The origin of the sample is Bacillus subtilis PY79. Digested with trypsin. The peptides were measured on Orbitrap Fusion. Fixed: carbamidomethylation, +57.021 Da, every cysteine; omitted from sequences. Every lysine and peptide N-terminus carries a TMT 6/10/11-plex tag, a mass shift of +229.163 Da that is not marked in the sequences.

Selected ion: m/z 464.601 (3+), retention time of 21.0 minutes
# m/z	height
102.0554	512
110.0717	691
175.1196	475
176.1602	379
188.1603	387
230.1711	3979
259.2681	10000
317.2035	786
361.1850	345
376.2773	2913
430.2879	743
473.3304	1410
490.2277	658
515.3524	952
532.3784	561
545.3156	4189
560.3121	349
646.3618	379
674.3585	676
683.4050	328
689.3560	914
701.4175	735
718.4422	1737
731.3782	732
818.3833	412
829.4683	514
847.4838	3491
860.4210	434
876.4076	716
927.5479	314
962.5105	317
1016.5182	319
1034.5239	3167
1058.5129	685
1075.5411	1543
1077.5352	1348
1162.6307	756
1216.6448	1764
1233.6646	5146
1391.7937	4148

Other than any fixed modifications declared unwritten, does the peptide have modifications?
No, none.

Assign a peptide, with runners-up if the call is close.
SLDEGERK
Probability correct: 0.99
Other candidates: none close

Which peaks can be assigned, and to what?
immonium E: 102.0554
intact tag: 230.1711
b1: 317.2035
y1: 376.2773
b2: 430.2879
y2-NH3: 515.3524
y2: 532.3784
b3: 545.3156
a4: 646.3618
b4: 674.3585
y4-NH3: 701.4175
y4: 718.4422
b5: 731.3782
y5-H2O: 829.4683
y5: 847.4838
b6: 860.4210
y6: 962.5105
b7: 1016.5182
prec: 1391.7937

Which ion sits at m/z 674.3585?
The ion b4 gives the peak at m/z 674.3585; it corresponds to the first 4 residues (SLDE), charge 1+.

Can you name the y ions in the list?
y1, y2, y4, y5 and y6.

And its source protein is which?
Arginase (rocF, P39138), residues 174 to 181.